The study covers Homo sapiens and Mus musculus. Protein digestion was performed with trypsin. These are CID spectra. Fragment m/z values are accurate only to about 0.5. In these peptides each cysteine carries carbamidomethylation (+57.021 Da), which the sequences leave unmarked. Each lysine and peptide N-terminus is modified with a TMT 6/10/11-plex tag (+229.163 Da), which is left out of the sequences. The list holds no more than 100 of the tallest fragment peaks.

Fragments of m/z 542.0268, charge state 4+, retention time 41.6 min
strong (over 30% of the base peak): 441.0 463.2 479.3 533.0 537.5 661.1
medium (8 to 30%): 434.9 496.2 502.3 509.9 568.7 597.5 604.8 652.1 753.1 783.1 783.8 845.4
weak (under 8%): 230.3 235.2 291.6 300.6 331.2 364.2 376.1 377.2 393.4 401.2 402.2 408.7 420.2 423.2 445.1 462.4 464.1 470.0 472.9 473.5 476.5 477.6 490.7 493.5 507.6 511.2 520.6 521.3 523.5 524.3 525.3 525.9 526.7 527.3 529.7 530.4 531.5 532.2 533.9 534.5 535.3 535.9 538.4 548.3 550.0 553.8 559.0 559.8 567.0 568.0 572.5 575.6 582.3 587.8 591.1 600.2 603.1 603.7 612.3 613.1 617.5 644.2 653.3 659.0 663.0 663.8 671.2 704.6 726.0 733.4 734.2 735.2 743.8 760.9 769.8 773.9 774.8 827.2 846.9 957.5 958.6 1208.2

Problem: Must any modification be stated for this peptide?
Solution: No modifications to list.

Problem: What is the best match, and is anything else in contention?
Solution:
  DGMQPSPHEPPYHSK (99%)

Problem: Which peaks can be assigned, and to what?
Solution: 376.1 y1, 377.2 y1 M+1, 402.2 b2, 434.9 y9-H2O 3+, 441.0 y9 3+, 463.2 y2, 464.1 y2 M+1, 479.3 y6 2+, 496.2 y11-H2O 3+, 502.3 y11 3+, 533.0 b3, 533.9 b3 M+1, 537.5 precursor-H2O 4+, 597.5 b14 3+, 600.2 y3, 604.8 b9 2+, 612.3 y8 2+, 652.1 y9-H2O 2+ or y9-NH3 2+, 661.1 b4 or y9 2+, 753.1 y11 2+, 783.1 b12 2+, 845.4 b6, 957.5 y6, 958.6 y6 M+1

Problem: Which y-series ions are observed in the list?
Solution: y1, y2, y3, y6, y8, y9 and y11.

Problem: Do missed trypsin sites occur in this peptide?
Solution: None.

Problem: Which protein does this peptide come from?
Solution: SH3-containing GRB2-like protein 3-interacting protein 1 (Sgip1, Q8VD37, Mus musculus), residues 31 to 45.

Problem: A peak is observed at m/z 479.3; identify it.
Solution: The identity of the m/z 479.3 peak is y6 2+: the last 6 residues (PPYHSK), charge 2+.